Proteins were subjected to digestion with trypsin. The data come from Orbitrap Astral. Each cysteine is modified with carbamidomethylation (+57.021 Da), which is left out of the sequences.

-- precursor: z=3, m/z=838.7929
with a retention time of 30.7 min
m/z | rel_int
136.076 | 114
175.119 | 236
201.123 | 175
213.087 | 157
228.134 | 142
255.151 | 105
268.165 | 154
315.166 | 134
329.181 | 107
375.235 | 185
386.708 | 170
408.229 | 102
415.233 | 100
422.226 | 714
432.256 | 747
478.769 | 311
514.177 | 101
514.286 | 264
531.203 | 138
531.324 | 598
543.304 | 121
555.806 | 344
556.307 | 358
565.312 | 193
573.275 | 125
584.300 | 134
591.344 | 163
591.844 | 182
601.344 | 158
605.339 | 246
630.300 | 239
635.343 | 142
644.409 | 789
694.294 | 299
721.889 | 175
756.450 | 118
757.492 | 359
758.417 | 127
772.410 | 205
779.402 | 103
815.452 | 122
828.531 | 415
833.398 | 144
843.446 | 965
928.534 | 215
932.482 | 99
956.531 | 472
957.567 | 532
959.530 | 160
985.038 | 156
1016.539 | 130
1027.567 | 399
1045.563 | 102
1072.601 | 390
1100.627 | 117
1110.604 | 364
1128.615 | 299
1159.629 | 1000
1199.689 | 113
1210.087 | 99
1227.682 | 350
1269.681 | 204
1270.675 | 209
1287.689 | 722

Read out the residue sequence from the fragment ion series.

The precursor ion (m/z 838.7929, charge 3+) has a neutral mass of 2513.357 Da.

Reading the y ions from the C-terminus, with water plus a proton (19.018) as the start:
y1 175.119: +156.101 = R
y3 375.235: +200.116 = maybe L/I + S, or T + V; order not shown
y4 432.256: +57.021 = G
y5 531.324: +99.068 = V
y6 644.409: +113.085 = L/I
y7 757.492: +113.083 = L/I
y8 828.531: +71.039 = A
y9 957.567: +129.036 = E
y10 1072.601: +115.034 = D
y11 1159.629: +87.028 = S
y12 1287.689: +128.060 = Q
Taking the last y ion from MH+ leaves 1226.68 = residues not identified by this step

Reading the b ions from the N-terminus, with a proton (1.007) as the start:
b ion 601.344: +600.337 = residues not identified by this step
b ion 772.410: +171.066 = maybe G + N; order not shown
b ion 843.446: +71.036 = A
b ion 956.531: +113.085 = L/I
b ion 1027.567: +71.036 = A
b ion 1128.615: +101.048 = T
b ion 1227.682: +99.067 = V

That gives [600.337][171.066]ALATVQSDEALLVG[200.116]R; these steps do not settle the rest. Any L could be I.

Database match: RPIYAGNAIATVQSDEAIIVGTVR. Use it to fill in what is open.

- RPIYA: calculated 600.338, observed 600.337
- GN: calculated 171.064, observed 171.066
- TV: calculated 200.116, observed 200.116
Calculated mass 2513.360 Da; observed 2513.357 Da.

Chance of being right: 99%
Interpreted peaks: 175.12 -> y1, 375.24 -> y3, 432.26 -> y4, 531.32 -> y5, 644.41 -> y6, 757.49 -> y7, 828.53 -> y8, 957.57 -> y9, 1072.60 -> y10, 1159.63 -> y11, 1287.69 -> y12, 601.34 -> b5, 772.41 -> b7, 386.71 -> b7²⁺, 843.45 -> b8, 422.23 -> b8²⁺, 956.53 -> b9, 478.77 -> b9²⁺, 1027.57 -> b10, 514.29 -> b10²⁺, 1128.62 -> b11, 1227.68 -> b12, 721.89 -> b14²⁺, 779.40 -> b15²⁺, 415.23 -> y4-NH3, 1269.68 -> y12-H2O, 635.34 -> y12-H2O²⁺, 1110.60 -> b11-H2O, 555.81 -> b11-H2O²⁺, 605.34 -> b12-H2O²⁺, 815.45 -> a8, 928.53 -> a9, 1100.63 -> a11, 1199.69 -> a12, 201.12 -> TV internal, 228.13 -> VQ internal, 315.17 -> VQS internal, 329.18 -> TVQ internal, 136.08 -> imm. Y, 556.31 -> b11-H2O²⁺ isotope, 1270.68 -> y12-H2O isotope